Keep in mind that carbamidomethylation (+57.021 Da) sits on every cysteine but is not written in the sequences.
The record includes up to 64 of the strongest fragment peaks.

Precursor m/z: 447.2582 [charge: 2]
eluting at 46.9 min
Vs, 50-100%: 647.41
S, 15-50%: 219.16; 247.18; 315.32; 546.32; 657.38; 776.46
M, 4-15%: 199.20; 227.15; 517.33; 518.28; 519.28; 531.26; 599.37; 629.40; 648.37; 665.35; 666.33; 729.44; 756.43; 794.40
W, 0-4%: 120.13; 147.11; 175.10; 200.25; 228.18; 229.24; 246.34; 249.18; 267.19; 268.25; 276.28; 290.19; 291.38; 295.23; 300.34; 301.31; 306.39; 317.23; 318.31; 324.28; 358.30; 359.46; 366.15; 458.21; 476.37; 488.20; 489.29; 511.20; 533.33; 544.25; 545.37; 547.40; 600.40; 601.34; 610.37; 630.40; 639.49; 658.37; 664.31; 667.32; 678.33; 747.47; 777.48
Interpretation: VFTGATAVK
Confidence: very high, 99%
Alternative assignments: none found
Elemental formula: C41H68N10O12 | Bond coverage: 7 of 8 | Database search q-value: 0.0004 | Residues whose order the peaks leave open: A5-T6
Fragment matches: y1 (147.11), y2 (246.34), y3 (317.23), y5 (489.29), y6 (546.32), y7 (647.41), y8 (794.40), b2 (247.18), b7 (648.37), y7-18 (629.40), y7-18^2 (315.32), y8-18 (776.46), b8-18 (729.44), a2 (219.16), F immonium (120.13), y6+i (547.40)

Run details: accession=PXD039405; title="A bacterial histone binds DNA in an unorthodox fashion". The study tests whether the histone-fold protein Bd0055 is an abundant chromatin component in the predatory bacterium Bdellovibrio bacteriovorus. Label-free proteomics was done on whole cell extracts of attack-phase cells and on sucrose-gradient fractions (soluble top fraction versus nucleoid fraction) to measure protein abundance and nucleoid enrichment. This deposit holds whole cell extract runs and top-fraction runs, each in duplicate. Experimental condition: organism: Bdellovibrio bacteriovorus; material: cells; extract: sucrose gradient top fraction (soluble cytosolic proteins); method: LTQ Orbitrap Velos, CID, 120 min stepped gradient. The protease here was trypsin. Precursors were fragmented using CID. Low-resolution MS/MS; allow 0.5 m/z on fragment masses.